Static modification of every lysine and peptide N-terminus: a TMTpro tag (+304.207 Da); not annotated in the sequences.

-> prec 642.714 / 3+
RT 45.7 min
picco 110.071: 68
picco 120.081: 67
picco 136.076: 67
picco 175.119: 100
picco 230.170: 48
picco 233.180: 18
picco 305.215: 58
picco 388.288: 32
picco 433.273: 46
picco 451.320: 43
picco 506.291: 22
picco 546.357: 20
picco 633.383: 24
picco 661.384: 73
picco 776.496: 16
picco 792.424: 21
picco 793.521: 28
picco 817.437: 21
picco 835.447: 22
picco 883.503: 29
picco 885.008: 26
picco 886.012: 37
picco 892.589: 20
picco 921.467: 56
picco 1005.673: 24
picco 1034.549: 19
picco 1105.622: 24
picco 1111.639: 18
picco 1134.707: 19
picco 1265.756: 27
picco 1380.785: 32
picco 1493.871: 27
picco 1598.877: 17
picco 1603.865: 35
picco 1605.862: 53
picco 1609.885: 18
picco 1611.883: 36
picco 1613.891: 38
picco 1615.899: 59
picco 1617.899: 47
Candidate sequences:
#1 QLDMELVSVKR | near certain
Chemical formula: C72[13C]14H150N18[15N]4O24S; Calculated monoisotopic mass: 1925.1265 Da; Share of listed intensity explained: 42%; Cleavages seen: 8 of 10; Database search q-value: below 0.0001; Protein: REST corepressor 1 (RCOR1, Q9UKL0); Position in protein: 340-350; Species: Homo sapiens; Observed mass: 1925.120 Da; Stretches of unproven order: S8-K10
Ions assigned:
picco 110.071: 68 <n/a>
picco 120.081: 67 <n/a>
picco 136.076: 67 <n/a>
picco 175.119: 100 <y1>
picco 230.170: 48 <n/a>
picco 233.180: 18 <n/a>
picco 305.215: 58 <tag ion>
picco 388.288: 32 <n/a>
picco 433.273: 46 <b1>
picco 451.320: 43 <n/a>
picco 506.291: 22 <n/a>
picco 546.357: 20 <b2>
picco 633.383: 24 <y8(2+)>
picco 661.384: 73 <b3>
picco 776.496: 16 <y4-NH3>
picco 792.424: 21 <b4>
picco 793.521: 28 <y4>
picco 817.437: 21 <n/a>
picco 835.447: 22 <n/a>
picco 883.503: 29 <n/a>
picco 885.008: 26 <n/a>
picco 886.012: 37 <n/a>
picco 892.589: 20 <y5>
picco 921.467: 56 <b5>
picco 1005.673: 24 <y6>
picco 1034.549: 19 <b6>
picco 1105.622: 24 <n/a>
picco 1111.639: 18 <n/a>
picco 1134.707: 19 <y7>
picco 1265.756: 27 <y8>
picco 1380.785: 32 <y9>
picco 1493.871: 27 <y10>
picco 1598.877: 17 <n/a>
picco 1603.865: 35 <n/a>
picco 1605.862: 53 <n/a>
picco 1609.885: 18 <n/a>
picco 1611.883: 36 <n/a>
picco 1613.891: 38 <n/a>
picco 1615.899: 59 <n/a>
picco 1617.899: 47 <n/a>

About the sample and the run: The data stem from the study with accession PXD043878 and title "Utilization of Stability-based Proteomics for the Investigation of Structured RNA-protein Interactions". The sample analysed here came from Homo sapiens. LNCaP nuclear lysates treated with RNA ligands; SPROX, TPP or triple helix pulldown; iFASP digestion, TMT 16-plex labelling, offline C18 cleanup; LC-MS/MS on Orbitrap Exploris 480. Conditions of this sample: strain: LNCaP; material: nuclear lysate. The proteins had been digested by trypsin. The measurements used Orbitrap Exploris 480 as the mass spectrometer and HCD for fragmentation.